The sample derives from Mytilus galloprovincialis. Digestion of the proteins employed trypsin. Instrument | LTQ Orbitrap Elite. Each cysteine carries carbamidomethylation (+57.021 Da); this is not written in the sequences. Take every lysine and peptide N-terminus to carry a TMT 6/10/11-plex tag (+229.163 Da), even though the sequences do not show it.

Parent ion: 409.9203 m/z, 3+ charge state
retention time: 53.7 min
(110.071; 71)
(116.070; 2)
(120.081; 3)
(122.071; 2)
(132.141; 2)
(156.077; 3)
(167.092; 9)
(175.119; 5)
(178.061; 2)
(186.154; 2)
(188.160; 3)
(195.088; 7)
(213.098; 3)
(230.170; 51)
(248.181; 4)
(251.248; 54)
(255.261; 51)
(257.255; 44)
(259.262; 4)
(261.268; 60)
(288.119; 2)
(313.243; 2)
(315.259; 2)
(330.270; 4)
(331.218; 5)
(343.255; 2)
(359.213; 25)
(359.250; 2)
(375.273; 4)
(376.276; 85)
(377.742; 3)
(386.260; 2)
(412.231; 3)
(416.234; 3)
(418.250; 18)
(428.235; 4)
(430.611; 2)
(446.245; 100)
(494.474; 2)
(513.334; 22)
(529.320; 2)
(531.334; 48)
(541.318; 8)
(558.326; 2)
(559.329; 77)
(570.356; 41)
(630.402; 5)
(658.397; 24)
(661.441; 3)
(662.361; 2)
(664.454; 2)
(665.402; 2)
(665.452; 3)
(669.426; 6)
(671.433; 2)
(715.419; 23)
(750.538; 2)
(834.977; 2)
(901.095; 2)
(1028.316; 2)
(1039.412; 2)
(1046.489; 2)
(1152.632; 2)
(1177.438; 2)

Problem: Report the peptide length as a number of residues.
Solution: 7 residues.

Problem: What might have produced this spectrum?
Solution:
#1 ESLVGHK - very high, 99%

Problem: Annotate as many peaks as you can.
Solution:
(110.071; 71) [imm. H]
(116.070; 2) [unknown]
(120.081; 3) [unknown]
(122.071; 2) [unknown]
(132.141; 2) [unknown]
(156.077; 3) [unknown]
(167.092; 9) [int. GH-CO]
(175.119; 5) [unknown]
(178.061; 2) [unknown]
(186.154; 2) [unknown]
(188.160; 3) [unknown]
(195.088; 7) [int. GH]
(213.098; 3) [unknown]
(230.170; 51) [intact tag]
(248.181; 4) [unknown]
(251.248; 54) [unknown]
(255.261; 51) [unknown]
(257.255; 44) [unknown]
(259.262; 4) [unknown]
(261.268; 60) [unknown]
(288.119; 2) [unknown]
(313.243; 2) [unknown]
(315.259; 2) [unknown]
(330.270; 4) [unknown]
(331.218; 5) [a1+]
(343.255; 2) [unknown]
(359.213; 25) [b1+]
(359.250; 2) [y1-NH3+]
(375.273; 4) [unknown]
(376.276; 85) [y1+]
(377.742; 3) [unknown]
(386.260; 2) [unknown]
(412.231; 3) [unknown]
(416.234; 3) [unknown]
(418.250; 18) [a2+]
(428.235; 4) [b2-H2O+]
(430.611; 2) [unknown]
(446.245; 100) [b2+]
(494.474; 2) [unknown]
(513.334; 22) [y2+]
(529.320; 2) [unknown]
(531.334; 48) [a3+]
(541.318; 8) [b3-H2O+]
(558.326; 2) [unknown]
(559.329; 77) [b3+]
(570.356; 41) [y3+]
(630.402; 5) [a4+]
(658.397; 24) [b4+]
(661.441; 3) [unknown]
(662.361; 2) [unknown]
(664.454; 2) [unknown]
(665.402; 2) [unknown]
(665.452; 3) [unknown]
(669.426; 6) [y4+]
(671.433; 2) [unknown]
(715.419; 23) [b5+]
(750.538; 2) [unknown]
(834.977; 2) [unknown]
(901.095; 2) [unknown]
(1028.316; 2) [unknown]
(1039.412; 2) [unknown]
(1046.489; 2) [unknown]
(1152.632; 2) [unknown]
(1177.438; 2) [unknown]

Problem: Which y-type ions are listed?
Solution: y1, y2, y3 and y4.

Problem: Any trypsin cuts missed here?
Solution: There are none.

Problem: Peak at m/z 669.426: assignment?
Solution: The signal at m/z 669.426 is annotated y4+: the last 4 residues (VGHK), charge 1+.

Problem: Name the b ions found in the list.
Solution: b1, b2, b3, b4 and b5.